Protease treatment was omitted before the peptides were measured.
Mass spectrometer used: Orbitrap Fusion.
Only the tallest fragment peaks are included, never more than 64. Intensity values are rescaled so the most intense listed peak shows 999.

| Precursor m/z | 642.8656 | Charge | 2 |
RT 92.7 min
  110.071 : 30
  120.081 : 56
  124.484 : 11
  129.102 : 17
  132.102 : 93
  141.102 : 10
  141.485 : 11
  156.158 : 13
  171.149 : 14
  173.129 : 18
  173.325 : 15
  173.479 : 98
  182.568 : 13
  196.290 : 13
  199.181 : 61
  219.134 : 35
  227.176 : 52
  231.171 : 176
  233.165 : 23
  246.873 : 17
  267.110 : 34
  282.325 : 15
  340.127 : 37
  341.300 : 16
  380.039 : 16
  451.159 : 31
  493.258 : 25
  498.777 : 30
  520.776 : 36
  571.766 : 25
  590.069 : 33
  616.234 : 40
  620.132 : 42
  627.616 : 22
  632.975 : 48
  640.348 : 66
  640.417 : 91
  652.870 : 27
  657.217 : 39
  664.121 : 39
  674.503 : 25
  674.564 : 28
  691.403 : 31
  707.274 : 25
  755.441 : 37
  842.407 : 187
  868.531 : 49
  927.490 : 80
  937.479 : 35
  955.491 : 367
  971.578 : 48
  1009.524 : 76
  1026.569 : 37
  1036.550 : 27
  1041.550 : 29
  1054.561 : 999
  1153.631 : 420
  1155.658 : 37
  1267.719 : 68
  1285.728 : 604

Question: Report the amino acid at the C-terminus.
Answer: It is leucine or isoleucine (L/I).

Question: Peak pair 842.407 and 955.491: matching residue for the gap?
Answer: The step is 113.084; leucine or isoleucine (L/I) has residue mass 113.084 and matches it.

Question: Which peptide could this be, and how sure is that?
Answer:
1. LLFEHSDIVVI - almost certain

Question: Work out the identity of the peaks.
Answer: b9 = 1054.561; b10 = 1153.631; b8 = 955.491; b7 = 842.407; y2 = 231.171; y1 = 132.102; b5 = 640.348; a2 = 199.181; imm F = 120.081; b2 = 227.176; a9 = 1026.569; HSD internal = 340.127; y9-H2O++ = 520.776; b8-H2O = 937.479; EH internal = 267.110; imm H = 110.071; b9-H2O = 1036.550

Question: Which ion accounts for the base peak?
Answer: The peak at m/z 1054.561 belongs to b9, i.e. the first 9 residues (LLFEHSDIV), charge 1+.